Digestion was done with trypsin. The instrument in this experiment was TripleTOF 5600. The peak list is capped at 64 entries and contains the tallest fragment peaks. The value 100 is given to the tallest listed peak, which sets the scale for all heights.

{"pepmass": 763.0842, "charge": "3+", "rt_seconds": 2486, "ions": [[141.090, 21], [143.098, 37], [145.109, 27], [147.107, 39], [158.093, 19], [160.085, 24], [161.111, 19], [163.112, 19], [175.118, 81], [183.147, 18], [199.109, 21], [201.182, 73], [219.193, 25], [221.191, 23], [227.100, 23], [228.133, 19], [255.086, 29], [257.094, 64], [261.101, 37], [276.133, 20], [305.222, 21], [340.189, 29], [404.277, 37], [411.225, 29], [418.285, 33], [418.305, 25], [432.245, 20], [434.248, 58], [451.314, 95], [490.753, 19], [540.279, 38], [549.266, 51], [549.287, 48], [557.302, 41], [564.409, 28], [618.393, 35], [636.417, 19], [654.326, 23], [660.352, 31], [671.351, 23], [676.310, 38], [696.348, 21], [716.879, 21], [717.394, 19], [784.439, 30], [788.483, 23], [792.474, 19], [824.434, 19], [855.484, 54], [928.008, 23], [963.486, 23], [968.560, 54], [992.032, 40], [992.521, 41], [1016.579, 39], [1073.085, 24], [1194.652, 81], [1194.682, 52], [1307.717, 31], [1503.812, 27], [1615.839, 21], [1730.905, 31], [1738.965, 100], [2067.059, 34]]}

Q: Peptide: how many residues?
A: The peptide has 17 residues.

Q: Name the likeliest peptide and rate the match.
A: [+304.2054]-EDFQRIPELAINPLGDR [very high, 99%]

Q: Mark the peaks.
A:
m/z 175.118: y1 +R
m/z 557.302: y5
m/z 671.351: y6 +N
m/z 784.439: y7 +I
m/z 855.484: y8 +A
m/z 968.560: y9 +L
m/z 1194.652: y11 +PE
m/z 1307.717: y12 +I
m/z 1738.965: y15 +FQR
m/z 434.248: b1 +[+304.2054]-E
m/z 549.287: b2 +D
m/z 696.348: b3 +F
m/z 490.753: b5^2+ +QR
m/z 660.352: b8^2+ +IPE
m/z 716.879: b9^2+ +L
m/z 1503.812: b10 +A
m/z 1730.905: b12 +IN
m/z 158.093: y1-17
m/z 540.279: y5-17
m/z 654.326: y6-17
m/z 963.486: b5-17
m/z 340.189: int. IPE
m/z 411.225: int. PELA

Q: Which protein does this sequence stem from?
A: Calcineurin B homologous protein 1 (Chp1, P61022), residues 49 to 65.